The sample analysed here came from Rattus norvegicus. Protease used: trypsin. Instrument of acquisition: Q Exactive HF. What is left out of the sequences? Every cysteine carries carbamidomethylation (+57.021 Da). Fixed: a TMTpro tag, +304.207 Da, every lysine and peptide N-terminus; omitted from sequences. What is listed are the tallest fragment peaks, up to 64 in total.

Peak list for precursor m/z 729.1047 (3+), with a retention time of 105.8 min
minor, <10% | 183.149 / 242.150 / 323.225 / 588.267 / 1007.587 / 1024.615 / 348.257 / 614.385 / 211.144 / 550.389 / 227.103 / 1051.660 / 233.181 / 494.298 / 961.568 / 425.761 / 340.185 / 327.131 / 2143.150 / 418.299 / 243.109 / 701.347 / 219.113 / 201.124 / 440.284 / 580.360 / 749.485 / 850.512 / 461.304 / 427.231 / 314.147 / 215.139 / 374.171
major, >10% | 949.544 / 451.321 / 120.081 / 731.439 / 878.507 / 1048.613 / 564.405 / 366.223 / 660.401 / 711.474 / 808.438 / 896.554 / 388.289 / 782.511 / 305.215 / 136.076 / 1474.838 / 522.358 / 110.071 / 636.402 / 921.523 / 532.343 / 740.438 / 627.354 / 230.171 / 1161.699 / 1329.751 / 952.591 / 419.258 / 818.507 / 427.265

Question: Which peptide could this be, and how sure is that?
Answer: NIQAFAVLQNAFLK (99%)

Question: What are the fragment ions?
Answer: 120.08 -> immonium F, 219.11 -> int AF, 242.15 -> int IQ, 243.11 -> int QN, 305.22 -> cleaved tag, 314.15 -> int QNA, 419.26 -> b1, 427.23 -> int LQNA, 451.32 -> y1, 532.34 -> b2, 564.41 -> y2, 660.40 -> b3, 711.47 -> y3, 731.44 -> b4, 782.51 -> y4, 850.51 -> a5, 878.51 -> b5, 896.55 -> y5, 949.54 -> b6, 1007.59 -> y6-NH3, 1024.62 -> y6, 1048.61 -> b7, 1161.70 -> b8, 1474.84 -> b11

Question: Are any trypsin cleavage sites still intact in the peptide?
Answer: No missed cleavages.

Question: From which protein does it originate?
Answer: WD repeat and FYVE domain-containing protein 3 (Wdfy3, A0A8I6A7K7), residues 380 to 393; it is shared, with other genes numbering 1.

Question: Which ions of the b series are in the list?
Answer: b1, b2, b3, b4, b5, b6, b7, b8 and b11.

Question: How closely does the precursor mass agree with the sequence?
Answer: With a calculated m/z of 729.1045, the error comes to +0.3 ppm.